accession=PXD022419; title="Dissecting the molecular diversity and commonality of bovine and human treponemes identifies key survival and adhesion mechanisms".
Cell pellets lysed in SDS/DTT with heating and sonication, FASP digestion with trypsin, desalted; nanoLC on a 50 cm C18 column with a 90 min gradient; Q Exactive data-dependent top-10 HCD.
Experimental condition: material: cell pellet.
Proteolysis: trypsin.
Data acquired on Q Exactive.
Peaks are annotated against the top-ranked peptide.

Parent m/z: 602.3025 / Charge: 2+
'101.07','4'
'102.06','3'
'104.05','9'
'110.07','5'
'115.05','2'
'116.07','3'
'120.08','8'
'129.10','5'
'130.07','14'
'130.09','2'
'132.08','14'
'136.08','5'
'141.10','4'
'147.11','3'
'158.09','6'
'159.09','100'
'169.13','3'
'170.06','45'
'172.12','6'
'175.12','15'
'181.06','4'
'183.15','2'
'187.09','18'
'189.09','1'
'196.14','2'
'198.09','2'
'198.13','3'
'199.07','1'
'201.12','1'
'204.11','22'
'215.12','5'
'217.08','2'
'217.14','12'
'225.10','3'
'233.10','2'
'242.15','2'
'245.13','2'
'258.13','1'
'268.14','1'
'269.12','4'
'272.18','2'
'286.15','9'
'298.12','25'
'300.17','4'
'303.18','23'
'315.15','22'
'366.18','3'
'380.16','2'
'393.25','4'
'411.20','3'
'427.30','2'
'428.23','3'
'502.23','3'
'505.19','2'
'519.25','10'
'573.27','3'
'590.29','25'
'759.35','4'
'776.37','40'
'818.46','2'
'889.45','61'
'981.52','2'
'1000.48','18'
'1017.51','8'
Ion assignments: 175.12 (y1), 303.18 (y2), 519.25 (y4), 590.29 (y5), 776.37 (y6), 889.45 (y7), 1017.51 (y8), 315.15 (b2), 428.23 (b3), 158.09 (y1-NH3), 286.15 (y2-NH3), 502.23 (y4-NH3), 573.27 (y5-NH3), 759.35 (y6-NH3), 1000.48 (y8-NH3), 298.12 (b2-NH3), 411.20 (b3-NH3), 189.09 (internal SE-CO), 199.07 (internal SE-H2O), 217.08 (internal SE), 242.15 (internal QL), 258.13 (internal WA), 101.07 (immonium Q), 102.06 (immonium E), 159.09 (immonium W)
Proposed peptides: {"WQLWASEQR": 0.99}
PTMs: none
Theoretical neutral mass: 1202.5833 Da
Mass error: +6.0 ppm
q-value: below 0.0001
Protein: Uncharacterized protein (HMPREF9195_01478, A0AA87NQQ0)
Order not shown by the fragments: S6-E7